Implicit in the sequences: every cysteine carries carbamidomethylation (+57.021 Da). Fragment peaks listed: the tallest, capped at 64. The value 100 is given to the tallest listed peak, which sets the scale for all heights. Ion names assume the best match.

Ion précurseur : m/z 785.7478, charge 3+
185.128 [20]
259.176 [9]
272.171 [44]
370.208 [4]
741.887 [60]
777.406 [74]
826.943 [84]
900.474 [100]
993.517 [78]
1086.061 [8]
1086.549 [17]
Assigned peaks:
900.474: y16^2+
826.943: y15^2+
993.517: y17^2+
777.406: y14^2+
741.887: y13^2+
272.171: y2
185.128: b2
1086.061: y19^2+
370.208: b4
Best match: IAGQWFVAPMGEVAEVLREPR - 0.45; alternatively LAGQWFVAPMGEVAEVLREPR - 0.45
The I/L forms fit the peaks equally well.

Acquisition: Source species: Pseudomonas putida KT2440. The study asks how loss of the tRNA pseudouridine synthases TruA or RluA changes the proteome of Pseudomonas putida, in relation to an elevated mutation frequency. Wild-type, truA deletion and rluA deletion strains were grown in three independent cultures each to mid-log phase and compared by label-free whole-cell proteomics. The sample: strain: PaW85 (KT2440 isogenic); material: whole cells; genotype: truA deletion; medium: M9 glucose + casamino acids; time: mid-log phase. Enzyme used for proteolysis: trypsin. Mass spectrometer used: LTQ Orbitrap XL.